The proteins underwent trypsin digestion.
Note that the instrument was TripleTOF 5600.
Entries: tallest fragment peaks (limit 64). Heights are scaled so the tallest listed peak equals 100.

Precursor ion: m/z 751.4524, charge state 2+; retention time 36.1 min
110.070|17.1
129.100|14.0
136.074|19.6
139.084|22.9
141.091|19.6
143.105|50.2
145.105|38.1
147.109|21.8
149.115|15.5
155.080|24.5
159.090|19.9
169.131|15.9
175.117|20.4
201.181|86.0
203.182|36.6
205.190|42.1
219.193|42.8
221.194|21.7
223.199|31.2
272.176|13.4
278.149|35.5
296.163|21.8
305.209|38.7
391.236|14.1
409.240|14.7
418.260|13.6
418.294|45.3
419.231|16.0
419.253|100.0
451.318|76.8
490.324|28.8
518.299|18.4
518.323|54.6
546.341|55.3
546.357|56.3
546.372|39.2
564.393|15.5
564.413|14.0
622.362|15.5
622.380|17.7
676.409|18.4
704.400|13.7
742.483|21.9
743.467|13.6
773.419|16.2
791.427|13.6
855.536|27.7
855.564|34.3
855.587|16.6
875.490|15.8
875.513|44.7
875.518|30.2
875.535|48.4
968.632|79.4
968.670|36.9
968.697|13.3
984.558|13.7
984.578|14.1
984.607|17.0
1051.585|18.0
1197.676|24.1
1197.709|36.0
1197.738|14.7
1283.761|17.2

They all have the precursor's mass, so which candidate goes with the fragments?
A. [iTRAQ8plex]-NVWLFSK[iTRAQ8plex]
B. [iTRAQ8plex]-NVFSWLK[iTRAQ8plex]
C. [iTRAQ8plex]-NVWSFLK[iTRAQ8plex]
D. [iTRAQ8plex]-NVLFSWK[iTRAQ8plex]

Choice C, [iTRAQ8plex]-NVWSFLK[iTRAQ8plex].

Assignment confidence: 98%
Interpreted peaks: 159.090 (W immonium), 305.209 (cleaved tag), 391.236 (y4-NH3^2), 419.253 (b1), 451.318 (y1), 490.324 (a2), 518.323 (b2), 564.393 (y2), 676.409 (a3), 704.400 (b3), 773.419 (b4-H2O), 791.427 (b4), 984.578 (y5), 1051.585 (b6)